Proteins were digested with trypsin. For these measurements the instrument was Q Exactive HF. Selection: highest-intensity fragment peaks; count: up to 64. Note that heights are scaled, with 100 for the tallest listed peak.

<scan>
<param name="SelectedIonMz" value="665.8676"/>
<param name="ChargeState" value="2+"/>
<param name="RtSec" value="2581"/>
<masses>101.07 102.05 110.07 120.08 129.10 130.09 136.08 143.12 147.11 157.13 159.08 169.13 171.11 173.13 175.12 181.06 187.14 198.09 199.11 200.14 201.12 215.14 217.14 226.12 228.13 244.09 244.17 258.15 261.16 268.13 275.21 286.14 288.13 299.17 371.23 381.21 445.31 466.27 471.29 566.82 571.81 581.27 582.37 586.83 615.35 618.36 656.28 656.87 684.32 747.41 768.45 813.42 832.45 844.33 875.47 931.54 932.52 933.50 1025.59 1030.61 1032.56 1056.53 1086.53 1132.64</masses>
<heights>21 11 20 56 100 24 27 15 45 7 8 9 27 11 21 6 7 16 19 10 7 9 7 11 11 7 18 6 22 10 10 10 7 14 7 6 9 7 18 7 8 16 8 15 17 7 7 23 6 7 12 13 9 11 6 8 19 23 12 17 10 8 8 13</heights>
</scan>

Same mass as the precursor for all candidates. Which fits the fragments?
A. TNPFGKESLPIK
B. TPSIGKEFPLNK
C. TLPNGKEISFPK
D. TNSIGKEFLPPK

TPSIGKEFPLNK, labeled B. In terms of matched b and y ions, the counts are 2 for A, 10 for B, 4 for C and 3 for D.

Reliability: highly likely, 90%
Interpreted peaks: 102.05 -> imm E, 120.08 -> imm F, 129.10 -> y1-H2O, 130.09 -> y1-NH3, 147.11 -> y1, 171.11 -> a2, 199.11 -> b2, 258.15 -> a3, 261.16 -> y2, 268.13 -> b3-H2O, 286.14 -> b3, 381.21 -> b4-H2O, 471.29 -> y4, 566.82 -> y10++, 615.35 -> y11++, 618.36 -> y5, 656.87 -> precursor-H2O++, 932.52 -> y8, 1132.64 -> y10